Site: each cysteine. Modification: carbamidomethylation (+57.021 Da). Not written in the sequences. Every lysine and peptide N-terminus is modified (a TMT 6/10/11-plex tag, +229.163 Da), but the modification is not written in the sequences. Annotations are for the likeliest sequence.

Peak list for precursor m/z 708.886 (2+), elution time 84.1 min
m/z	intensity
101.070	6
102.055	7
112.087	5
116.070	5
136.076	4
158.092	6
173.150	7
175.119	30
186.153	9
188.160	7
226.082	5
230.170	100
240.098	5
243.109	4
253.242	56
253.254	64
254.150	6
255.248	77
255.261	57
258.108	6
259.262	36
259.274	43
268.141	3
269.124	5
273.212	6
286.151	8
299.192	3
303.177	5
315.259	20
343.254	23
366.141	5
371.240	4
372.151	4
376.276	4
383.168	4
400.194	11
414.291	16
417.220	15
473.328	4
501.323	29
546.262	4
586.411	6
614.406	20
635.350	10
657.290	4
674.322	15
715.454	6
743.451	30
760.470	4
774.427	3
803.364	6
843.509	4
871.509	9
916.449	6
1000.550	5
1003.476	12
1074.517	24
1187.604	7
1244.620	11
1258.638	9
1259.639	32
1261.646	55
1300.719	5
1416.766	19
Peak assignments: y1 +R = 175.119 | y2 +Q = 303.177 | y3 +N = 417.220 | y4 +E = 546.262 | y5 +Q = 674.322 | y6 +E = 803.364 | y7 +L = 916.449 | y8 +S = 1003.476 | y9 +A = 1074.517 | b1 +L = 343.254 | b2 +A = 414.291 | b3 +S = 501.323 | b4 +L = 614.406 | b5 +E = 743.451 | b6 +Q = 871.509 | b7 +E = 1000.550 | y1-NH3 = 158.092 | y2-NH3 = 286.151 | y3-NH3 = 400.194 | y5-NH3 = 657.290 | a1 = 315.259 | a3 = 473.328 | a4 = 586.411 | a5 = 715.454 | a6 = 843.509 | precursor = 1416.766 | internal QEN = 372.151 | immonium Q = 101.070 | immonium E = 102.055 | immonium R-NH3 = 112.087 | whole tag = 230.170
Candidate: LASLEQENQR
Match probability: 99%
Chemical formula: C56[13C]4H102N17[15N]O21
Calculated monoisotopic mass: 1415.7571 Da
Measured neutral mass: 1415.757 Da

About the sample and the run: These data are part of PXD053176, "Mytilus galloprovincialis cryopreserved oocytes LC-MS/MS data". The sample was prepared from Mytilus galloprovincialis. Recorded for this sample: material: oocytes; multiplexed conditions: seawater control, DMSO 1.5 M, ethylene glycol 1.5 M, each cryoprotectant with flash freezing or monitored slow freezing; fraction: 3. Enzyme used for proteolysis: trypsin. The instrument in this experiment was LTQ Orbitrap Elite.